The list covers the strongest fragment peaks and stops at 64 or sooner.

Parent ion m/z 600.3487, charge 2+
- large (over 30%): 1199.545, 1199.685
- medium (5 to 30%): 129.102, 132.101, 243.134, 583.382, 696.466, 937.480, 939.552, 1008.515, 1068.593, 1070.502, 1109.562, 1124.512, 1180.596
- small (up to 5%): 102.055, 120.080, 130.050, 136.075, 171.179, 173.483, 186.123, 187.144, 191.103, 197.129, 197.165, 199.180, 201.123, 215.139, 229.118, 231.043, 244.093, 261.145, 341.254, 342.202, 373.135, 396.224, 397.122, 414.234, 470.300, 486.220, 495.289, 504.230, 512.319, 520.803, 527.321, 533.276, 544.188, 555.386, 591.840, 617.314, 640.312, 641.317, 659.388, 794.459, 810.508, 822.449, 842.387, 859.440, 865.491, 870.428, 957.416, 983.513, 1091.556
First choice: KIVEIINEEL
Conf.: 99%
Modifications: none | Elemental formula: C54H94N12O18 | Calculated monoisotopic mass: 1198.6809 Da | Mass error: +1.6 ppm | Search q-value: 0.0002 | Protein: Testis-specific Y-encoded-like protein 5 (TSPYL5, Q86VY4) | Residues: 364-373 | Protein's organism: Homo sapiens | Observed mass: 1198.683 Da | Order not fixed by the main ion series: K1-V3
Peak annotations: {"imm E": 102.055, "y1": 132.101, "y2-H2O": 243.134, "y2": 261.145, "b3": 341.254, "internal IVE": 342.202, "internal NEE": 373.135, "b4": 470.300, "y4-H2O": 486.220, "y4": 504.230, "a5": 555.386, "b5": 583.382, "prec-NH3++": 591.840, "y5": 617.314, "b6": 696.466, "b7": 810.508, "y7": 859.440, "b8": 939.552, "b9": 1068.593, "prec": 1199.685}

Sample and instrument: Taxonomy: Homo sapiens. The peptides were analyzed without enzymatic digestion. Instrument used: Orbitrap Fusion.